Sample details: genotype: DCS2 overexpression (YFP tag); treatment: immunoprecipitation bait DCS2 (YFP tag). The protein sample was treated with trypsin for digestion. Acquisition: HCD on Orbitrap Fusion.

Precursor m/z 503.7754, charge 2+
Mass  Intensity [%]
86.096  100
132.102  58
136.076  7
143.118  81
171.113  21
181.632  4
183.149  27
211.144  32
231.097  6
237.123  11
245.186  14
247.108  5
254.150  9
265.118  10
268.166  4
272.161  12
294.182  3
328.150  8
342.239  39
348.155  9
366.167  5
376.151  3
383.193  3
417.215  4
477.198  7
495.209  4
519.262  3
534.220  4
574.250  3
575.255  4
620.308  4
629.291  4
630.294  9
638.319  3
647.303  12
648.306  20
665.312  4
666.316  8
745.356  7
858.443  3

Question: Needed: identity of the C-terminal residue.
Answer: Leucine or isoleucine [L/I].

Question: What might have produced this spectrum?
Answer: GITYTEPLL
How sure: confident

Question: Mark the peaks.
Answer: {"86.096": "L/I immonium", "132.102": "y1", "136.076": "Y immonium", "143.118": "a2", "171.113": "b2", "183.149": "internal PL-CO", "211.144": "internal PL", "231.097": "internal TE", "237.123": "internal TY-CO", "245.186": "y2", "247.108": "internal TY-H2O", "254.150": "b3-H2O", "265.118": "internal TY", "272.161": "b3", "328.150": "internal TEP", "342.239": "y3", "348.155": "internal TYT-H2O", "366.167": "internal TYT", "417.215": "b4-H2O", "495.209": "internal TYTE", "647.303": "b6-H2O", "665.312": "b6"}

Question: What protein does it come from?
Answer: DEAD-box ATP-dependent RNA helicase 35 (RH35, Q9LU46), residues 100 to 108.

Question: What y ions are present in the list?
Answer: y1, y2 and y3.

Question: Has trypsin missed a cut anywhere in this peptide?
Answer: Missed sites: 0.

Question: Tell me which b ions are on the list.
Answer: b2, b3 and b6.